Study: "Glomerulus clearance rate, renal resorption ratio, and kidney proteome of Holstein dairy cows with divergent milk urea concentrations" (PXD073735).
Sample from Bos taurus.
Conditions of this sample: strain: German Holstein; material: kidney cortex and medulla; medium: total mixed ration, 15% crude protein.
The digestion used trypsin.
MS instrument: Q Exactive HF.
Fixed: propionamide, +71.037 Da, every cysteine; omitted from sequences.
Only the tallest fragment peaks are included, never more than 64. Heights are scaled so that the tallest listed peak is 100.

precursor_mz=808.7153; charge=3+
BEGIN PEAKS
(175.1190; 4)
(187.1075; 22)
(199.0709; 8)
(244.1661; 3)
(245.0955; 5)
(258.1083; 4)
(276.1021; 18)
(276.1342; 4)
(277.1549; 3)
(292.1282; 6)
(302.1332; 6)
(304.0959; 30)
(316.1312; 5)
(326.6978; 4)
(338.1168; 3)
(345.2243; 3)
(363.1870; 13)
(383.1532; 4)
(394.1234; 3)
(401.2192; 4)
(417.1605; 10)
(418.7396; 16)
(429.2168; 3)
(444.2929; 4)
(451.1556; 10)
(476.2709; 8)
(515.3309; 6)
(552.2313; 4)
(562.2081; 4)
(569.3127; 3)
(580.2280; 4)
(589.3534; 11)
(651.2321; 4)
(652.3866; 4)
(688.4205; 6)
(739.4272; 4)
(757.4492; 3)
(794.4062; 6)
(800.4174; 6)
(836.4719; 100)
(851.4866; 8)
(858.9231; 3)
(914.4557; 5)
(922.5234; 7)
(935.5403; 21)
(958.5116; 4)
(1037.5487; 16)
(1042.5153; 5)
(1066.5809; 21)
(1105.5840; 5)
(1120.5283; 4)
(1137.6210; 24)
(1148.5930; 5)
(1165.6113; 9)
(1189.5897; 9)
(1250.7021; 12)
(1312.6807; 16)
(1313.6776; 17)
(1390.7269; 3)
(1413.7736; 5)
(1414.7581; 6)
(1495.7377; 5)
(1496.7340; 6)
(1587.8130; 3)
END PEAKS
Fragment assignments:
* 175.1190 = y1 +R
* 345.2243 = y3 +VA
* 444.2929 = y4 +V
* 515.3309 = y5 +A
* 652.3866 = y6 +H
* 326.6978 = y6(2+)
* 739.4272 = y7 +S
* 836.4719 = y8 +P
* 418.7396 = y8(2+)
* 935.5403 = y9 +V
* 1066.5809 = y10 +M
* 1137.6210 = y11 +A
* 569.3127 = y11(2+)
* 1250.7021 = y12 +L
* 1413.7736 = y13 +Y
* 1587.8130 = y14 +C
* 794.4062 = y14(2+)
* 858.9231 = y15(2+) +E
* 187.1075 = b2 +SV
* 302.1332 = b3 +D
* 417.1605 = b4 +D
* 580.2280 = b5 +Y
* 562.2081 = b5-18
* 552.2313 = a5
* 258.1083 = int. QE
* 277.1549 = int. YL
* 292.1282 = int. YQ
* 338.1168 = int. CY
* 394.1234 = int. DDY
Candidate: SVDDYQECYLAMVPSHAVVAR
Estimated probability: 99%
Modifications: only the fixed ones
Precursor mass error: -0.4 ppm
Explained intensity: 53%
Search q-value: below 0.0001
Organism: Bos taurus
Measured neutral mass: 2423.124 Da
Likely interfering peptide: CEFQDAYVLLSEK (2+, m/z 808.39): b2 304.0959, y3 363.1870, y4 476.2709, y5 589.3534, y6 688.4205, y7 851.4866, y8 922.5234, y9 1037.5487, y10 1165.6113, y11 1312.6807